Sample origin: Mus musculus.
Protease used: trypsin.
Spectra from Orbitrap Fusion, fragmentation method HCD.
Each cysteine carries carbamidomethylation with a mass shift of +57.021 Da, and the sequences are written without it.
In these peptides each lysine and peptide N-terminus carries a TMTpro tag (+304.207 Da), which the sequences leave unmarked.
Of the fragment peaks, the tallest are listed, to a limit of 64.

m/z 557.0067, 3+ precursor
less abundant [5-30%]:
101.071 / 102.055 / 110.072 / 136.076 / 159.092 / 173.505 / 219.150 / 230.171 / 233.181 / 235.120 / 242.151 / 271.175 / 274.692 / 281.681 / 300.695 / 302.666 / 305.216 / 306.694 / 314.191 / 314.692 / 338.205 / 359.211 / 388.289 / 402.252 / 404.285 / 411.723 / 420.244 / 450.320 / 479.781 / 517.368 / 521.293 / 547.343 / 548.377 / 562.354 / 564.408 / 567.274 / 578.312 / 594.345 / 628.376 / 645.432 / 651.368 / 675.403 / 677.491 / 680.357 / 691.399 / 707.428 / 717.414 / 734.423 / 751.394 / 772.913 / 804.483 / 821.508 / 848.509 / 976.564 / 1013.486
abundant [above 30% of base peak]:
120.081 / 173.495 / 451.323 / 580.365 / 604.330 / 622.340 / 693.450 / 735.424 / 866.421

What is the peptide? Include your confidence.
DTTILQLEK - 99%

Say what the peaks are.
y1 at 451.32; y2 at 580.37; y3 at 693.45; y4 at 821.51; b1 at 420.24; b2 at 521.29; b3 at 622.34; b4 at 735.42; b5 at 848.51; b6 at 976.56; y2-H2O at 562.35; y2-H2O++ at 281.68; y4-NH3 at 804.48; y4-H2O++ at 402.25; b3-H2O at 604.33; b4-H2O at 717.41; a3 at 594.35; a4 at 707.43; int LQ at 242.15; Q immonium at 101.07; E immonium at 102.06; whole tag at 305.22

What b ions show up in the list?
b1, b2, b3, b4, b5 and b6.

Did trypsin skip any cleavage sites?
None were missed.

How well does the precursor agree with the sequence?
The mass error is +1.7 ppm, as the calculated m/z is 557.0058.